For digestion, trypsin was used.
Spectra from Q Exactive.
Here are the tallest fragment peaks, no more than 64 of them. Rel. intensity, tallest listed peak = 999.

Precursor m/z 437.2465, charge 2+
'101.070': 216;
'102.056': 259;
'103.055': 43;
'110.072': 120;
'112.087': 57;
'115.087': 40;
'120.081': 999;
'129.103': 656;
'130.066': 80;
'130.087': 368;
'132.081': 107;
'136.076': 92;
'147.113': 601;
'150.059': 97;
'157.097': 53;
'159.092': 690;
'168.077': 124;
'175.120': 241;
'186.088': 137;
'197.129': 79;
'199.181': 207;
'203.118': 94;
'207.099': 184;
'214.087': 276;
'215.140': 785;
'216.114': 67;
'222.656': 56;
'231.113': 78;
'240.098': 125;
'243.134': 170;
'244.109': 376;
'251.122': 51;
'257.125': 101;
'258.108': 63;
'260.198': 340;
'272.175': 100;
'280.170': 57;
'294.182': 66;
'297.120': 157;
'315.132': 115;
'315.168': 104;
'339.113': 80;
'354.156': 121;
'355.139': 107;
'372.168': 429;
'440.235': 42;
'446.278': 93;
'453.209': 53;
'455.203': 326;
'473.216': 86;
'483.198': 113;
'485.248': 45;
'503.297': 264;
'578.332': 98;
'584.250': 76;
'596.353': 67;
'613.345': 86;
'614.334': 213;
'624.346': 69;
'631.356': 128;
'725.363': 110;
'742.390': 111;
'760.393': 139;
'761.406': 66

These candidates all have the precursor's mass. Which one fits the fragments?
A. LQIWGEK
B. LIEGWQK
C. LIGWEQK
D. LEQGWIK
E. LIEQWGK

D, that is, LEQGWIK. Matches (b and y ions) = 2 for A, 2 for B, 2 for C, 7 for D and 2 for E.

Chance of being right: 99%
Peak assignments: 101.07 (imm. Q) | 102.06 (imm. E) | 129.10 (y1-H2O) | 130.09 (y1-NH3) | 147.11 (y1) | 159.09 (imm. W) | 215.14 (a2) | 243.13 (b2) | 260.20 (y2) | 297.12 (internal-EQG-H2O) | 315.13 (internal-EQG) | 372.17 (internal-QGW) | 446.28 (y3) | 485.25 (internal-QGWI) | 503.30 (y4) | 614.33 (y5-NH3) | 631.36 (y5) | 742.39 (y6-H2O) | 760.39 (y6)